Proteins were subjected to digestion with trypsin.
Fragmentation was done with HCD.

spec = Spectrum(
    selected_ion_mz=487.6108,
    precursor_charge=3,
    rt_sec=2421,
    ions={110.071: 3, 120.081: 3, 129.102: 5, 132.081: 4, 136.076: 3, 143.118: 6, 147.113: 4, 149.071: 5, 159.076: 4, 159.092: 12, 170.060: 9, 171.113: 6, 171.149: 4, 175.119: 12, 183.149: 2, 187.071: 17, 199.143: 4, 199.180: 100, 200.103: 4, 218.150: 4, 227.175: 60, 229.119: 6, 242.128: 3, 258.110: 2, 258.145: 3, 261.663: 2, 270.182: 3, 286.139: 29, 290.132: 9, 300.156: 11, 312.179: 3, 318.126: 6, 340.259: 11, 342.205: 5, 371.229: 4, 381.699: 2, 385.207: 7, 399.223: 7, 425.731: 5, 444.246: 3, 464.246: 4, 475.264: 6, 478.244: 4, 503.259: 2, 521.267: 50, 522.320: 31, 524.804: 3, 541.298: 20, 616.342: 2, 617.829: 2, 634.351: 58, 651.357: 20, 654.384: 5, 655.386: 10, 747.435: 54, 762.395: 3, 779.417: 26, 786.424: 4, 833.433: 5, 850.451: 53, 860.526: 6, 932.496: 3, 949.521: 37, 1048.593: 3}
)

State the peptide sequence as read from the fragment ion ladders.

Given a precursor m/z of 487.6108 and a charge of 3+, the neutral mass equals 1459.811 Da.

y fragments, read from the C-terminus, starting with one water and one proton (19.018):
y1 175.119: +156.101 = R
y2 312.179: +137.060 = H
y4 522.320: +210.141 = maybe L/I + P; order not shown
y5 651.357: +129.037 = E
y6 779.417: +128.060 = Q
y7 850.451: +71.034 = A
y8 949.521: +99.070 = V
y9 1048.593: +99.072 = V
From the final y ion to the whole peptide (MH+): 412.22 = residues not identified by this step

b series from the N-terminal end, starting value H+ (1.007):
b2 227.175: +226.168 = maybe L/I + L/I
b3 342.205: +115.030 = D

Across the two ladders, b 342.205 to the complement of y 1048.593: 71.03 = A

Sequence with mass gaps: {226.168}DAVVAQE{210.141}HR.

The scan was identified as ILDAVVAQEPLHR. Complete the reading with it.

226.168: IL, 226.168 by calculation
210.141: PL, 210.137 by calculation
Calculated mass 1459.815 Da; observed 1459.811 Da.

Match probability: 99%
Explained peaks:
  175.119 y1+
  312.179 y2+
  522.320 y4+
  261.663 y4++
  651.357 y5+
  779.417 y6+
  850.451 y7+
  425.731 y7++
  949.521 y8+
  475.264 y8++
  1048.593 y9+
  524.804 y9++
  617.829 y11++
  227.175 b2+
  342.205 b3+
  762.395 y6-NH3+
  381.699 y6-NH3++
  833.433 y7-NH3+
  932.496 y8-NH3+
  199.180 a2+
  143.118 int AV-CO
  159.076 int DA-CO
  171.113 int AV
  171.149 int VV-CO
  187.071 int DA
  199.143 int VV
  200.103 int AQ
  229.119 int LD
  258.110 int QE
  270.182 int AVV
  286.139 int DAV
  300.156 int LDA
  385.207 int DAVV
  399.223 int LDAV
  110.071 H immonium